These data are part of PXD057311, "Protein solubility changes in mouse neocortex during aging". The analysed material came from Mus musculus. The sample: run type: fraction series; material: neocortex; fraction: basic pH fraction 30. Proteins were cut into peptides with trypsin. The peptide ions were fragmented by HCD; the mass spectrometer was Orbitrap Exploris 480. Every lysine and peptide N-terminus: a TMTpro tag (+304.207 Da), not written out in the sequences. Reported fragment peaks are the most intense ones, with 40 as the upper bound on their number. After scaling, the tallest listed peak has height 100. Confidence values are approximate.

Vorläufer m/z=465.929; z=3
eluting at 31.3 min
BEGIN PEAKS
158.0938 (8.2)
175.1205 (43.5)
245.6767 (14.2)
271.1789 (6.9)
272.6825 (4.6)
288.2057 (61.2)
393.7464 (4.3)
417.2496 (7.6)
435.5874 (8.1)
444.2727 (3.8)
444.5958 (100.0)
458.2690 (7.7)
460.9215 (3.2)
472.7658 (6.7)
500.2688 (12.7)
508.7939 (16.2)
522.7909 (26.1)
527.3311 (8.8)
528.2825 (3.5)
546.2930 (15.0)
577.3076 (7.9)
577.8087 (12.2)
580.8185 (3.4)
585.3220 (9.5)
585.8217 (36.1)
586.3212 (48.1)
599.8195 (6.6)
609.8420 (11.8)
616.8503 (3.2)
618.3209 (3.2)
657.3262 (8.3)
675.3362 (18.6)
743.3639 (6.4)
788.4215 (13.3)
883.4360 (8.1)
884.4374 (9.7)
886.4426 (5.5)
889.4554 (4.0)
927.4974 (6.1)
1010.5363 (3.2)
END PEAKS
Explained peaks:
y1	175.1205
y2	288.2057
y3	417.2496
y4	546.2930
y5	675.3362
y6	788.4215
y7(2+)	472.7658
y1-NH3	158.0938
y2-NH3	271.1789
y4-H2O	528.2825
y5-H2O	657.3262
y7-NH3	927.4974
precursor-CH4SO(3+)	444.5958
Proposed sequence: M(+15.99)RIEEEIR, 99%
Modifications: oxidation on M1
Molecular formula: C52[13C]7H103N15[15N]2O19S
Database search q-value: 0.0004
Protein match: Plectin (Plec, Q9QXS1)
Residues: 1593-1600
Taxon: Mus musculus
Observed mass: 1394.765 Da
Residues whose order the peaks leave open: none